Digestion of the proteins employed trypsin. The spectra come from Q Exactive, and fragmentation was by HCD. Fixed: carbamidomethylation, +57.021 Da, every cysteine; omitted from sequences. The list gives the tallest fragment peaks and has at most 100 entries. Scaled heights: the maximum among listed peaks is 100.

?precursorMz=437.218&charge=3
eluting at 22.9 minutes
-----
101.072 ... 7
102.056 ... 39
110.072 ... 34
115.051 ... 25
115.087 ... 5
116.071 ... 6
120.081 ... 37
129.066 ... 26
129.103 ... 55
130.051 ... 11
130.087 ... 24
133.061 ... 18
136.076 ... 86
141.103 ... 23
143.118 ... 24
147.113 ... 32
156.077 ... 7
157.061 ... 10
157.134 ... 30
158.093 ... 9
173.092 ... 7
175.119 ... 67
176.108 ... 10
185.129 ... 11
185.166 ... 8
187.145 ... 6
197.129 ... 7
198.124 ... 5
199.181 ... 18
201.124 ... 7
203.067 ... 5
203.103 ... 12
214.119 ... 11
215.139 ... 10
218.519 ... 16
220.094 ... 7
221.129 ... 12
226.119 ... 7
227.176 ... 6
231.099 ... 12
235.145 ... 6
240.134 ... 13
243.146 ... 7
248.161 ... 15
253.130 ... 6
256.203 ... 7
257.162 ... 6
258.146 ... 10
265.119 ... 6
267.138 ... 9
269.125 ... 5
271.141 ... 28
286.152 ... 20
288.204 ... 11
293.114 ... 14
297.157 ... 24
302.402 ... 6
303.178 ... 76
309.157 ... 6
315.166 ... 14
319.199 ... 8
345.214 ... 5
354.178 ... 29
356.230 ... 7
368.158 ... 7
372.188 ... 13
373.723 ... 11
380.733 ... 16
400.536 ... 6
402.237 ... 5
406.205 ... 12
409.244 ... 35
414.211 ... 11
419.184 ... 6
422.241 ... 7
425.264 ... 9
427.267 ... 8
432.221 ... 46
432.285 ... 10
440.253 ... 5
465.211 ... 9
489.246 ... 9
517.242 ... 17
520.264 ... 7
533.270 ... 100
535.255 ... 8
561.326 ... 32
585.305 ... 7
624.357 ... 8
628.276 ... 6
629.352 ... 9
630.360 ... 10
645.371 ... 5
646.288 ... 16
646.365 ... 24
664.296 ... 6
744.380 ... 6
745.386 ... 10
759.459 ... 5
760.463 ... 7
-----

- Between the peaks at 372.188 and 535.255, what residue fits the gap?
  The spacing comes out at 163.067. That corresponds to tyrosine (Y), residue mass 163.063.

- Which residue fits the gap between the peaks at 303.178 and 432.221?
  Difference 129.043, in line with glutamate (E) (residue mass 129.043).

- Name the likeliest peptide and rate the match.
  * EK[GG]YEITEQR	very high, 99%

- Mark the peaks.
  101.072 is imm Q, 102.056 is a1, 136.076 is imm Y, 158.093 is y1-17, 175.119 is y1, 267.138 is y4^2, 286.152 is y2-17, 303.178 is y2, 315.166 is y5-17^2, 354.178 is b2-18, 372.188 is b2, 414.211 is y3-18, 432.221 is y3, 517.242 is b3-18, 533.270 is y4, 535.255 is b3, 646.288 is b4-18, 664.296 is b4

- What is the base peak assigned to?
  Identity of m/z 533.270: y4 - the last 4 residues (TEQR), charge 1+.

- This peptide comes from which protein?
  Large ribosomal subunit protein eL6 (RPL6, Q02878), residues 238 to 246.

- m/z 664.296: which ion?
  Ion b4 is the peak at m/z 664.296: the first 4 residues (EKYE), charge 1+.

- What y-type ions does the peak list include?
  y1, y2, y3 and y4.